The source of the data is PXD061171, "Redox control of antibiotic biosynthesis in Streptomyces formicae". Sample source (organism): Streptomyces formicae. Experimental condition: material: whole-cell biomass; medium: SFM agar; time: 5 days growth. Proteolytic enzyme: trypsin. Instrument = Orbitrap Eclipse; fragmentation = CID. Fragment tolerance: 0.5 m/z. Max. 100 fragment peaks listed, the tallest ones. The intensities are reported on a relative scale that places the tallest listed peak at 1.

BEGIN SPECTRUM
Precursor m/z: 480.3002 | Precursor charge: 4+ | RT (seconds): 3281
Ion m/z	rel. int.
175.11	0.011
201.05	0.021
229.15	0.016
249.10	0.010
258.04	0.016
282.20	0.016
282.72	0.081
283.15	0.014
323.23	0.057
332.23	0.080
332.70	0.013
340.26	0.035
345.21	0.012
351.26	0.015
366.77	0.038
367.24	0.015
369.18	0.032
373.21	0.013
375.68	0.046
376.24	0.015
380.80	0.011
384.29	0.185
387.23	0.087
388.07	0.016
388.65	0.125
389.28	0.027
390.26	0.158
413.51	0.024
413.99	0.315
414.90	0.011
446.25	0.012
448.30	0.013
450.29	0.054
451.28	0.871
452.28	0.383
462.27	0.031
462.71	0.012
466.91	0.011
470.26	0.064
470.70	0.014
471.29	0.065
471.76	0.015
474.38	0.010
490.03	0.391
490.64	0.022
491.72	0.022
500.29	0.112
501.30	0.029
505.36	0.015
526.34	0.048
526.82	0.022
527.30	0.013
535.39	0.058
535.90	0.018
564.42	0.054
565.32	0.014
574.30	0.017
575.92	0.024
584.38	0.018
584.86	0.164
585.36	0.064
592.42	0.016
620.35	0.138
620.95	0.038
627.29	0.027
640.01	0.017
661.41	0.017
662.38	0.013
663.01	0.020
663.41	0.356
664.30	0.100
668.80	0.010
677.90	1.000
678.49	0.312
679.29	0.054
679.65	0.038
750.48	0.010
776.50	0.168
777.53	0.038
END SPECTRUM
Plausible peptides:
- [TMTpro]-K[TMTpro]TGSSVADIK[TMTpro], 99%
PTMs: a TMTpro tag on the N-terminus, a TMTpro tag on K1 and a TMTpro tag on K10 | Formula: C66[13C]21H151N15[15N]6O25 | Calculated mass: 1917.1717 Da | Precursor mass error: +0.0 ppm | Cleavages seen: 5 of 9 | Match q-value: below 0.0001 | Source protein: Malate dehydrogenase (mdh, A0A291QDZ5) | Order taken from the database: K1-S5
Marked peaks: b8++ = 677.90, y1 = 451.28, b6++ = 584.86, b7++ = 620.35, y2++ = 282.72, b5++ = 535.39, y2 = 564.42, y2 13C = 565.32